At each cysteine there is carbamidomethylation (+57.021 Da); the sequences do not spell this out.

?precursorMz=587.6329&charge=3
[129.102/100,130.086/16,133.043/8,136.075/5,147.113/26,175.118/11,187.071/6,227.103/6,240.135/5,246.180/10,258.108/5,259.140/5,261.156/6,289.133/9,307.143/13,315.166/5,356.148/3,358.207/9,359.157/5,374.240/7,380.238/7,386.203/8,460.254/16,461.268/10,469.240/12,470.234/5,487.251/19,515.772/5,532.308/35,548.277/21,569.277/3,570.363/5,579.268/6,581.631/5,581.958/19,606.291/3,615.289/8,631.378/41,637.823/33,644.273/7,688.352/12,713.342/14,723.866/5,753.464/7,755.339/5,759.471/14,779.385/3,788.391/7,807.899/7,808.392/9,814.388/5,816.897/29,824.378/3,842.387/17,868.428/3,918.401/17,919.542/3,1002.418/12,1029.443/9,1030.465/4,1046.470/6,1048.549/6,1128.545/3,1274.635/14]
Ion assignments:
129.10 → y1-H2O
130.09 → y1-NH3
133.04 → Imm-C(cam)
147.11 → y1
187.07 → internal-GE
227.10 → internal-PE
246.18 → y2
258.11 → internal-GEA
289.13 → internal-CK
315.17 → b3
358.21 → a4
359.16 → internal-GEAT
374.24 → y3
380.24 → y7++
386.20 → b4
460.25 → y8++
461.27 → y4
469.24 → b5-H2O
487.25 → b5
515.77 → y9-H2O++
532.31 → y5
581.63 → precursor-H2O+++
581.96 → precursor-NH3+++
606.29 → b11-H2O++
615.29 → b11++
631.38 → y6
637.82 → y11++
644.27 → internal-PEECK
688.35 → y12++
713.34 → b7
723.87 → y13++
759.47 → y7
779.39 → y14-H2O++
788.39 → y14++
807.90 → b15++
808.39 → y15-NH3++
814.39 → a8
816.90 → y15++
824.38 → b8-H2O
842.39 → b8
1002.42 → b9
1048.55 → y9
1274.64 → y11
Candidate sequences:
1. KGEATPEECKVASQVK 0.99
Modifications: only the fixed ones
Chemical formula: C73H125N21O27S
Calculated monoisotopic mass: 1759.8774 Da
Precursor error: -0.3 ppm
From protein: 60S ribosomal protein L13 (100116342, K7IV97)
Species: Nasonia vitripennis
Observed mass: 1759.877 Da

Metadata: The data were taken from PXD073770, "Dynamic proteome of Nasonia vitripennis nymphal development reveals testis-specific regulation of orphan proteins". The biological material was derived from Nasonia vitripennis. The proteins were cleaved with trypsin. The spectra were recorded on Q Exactive HF.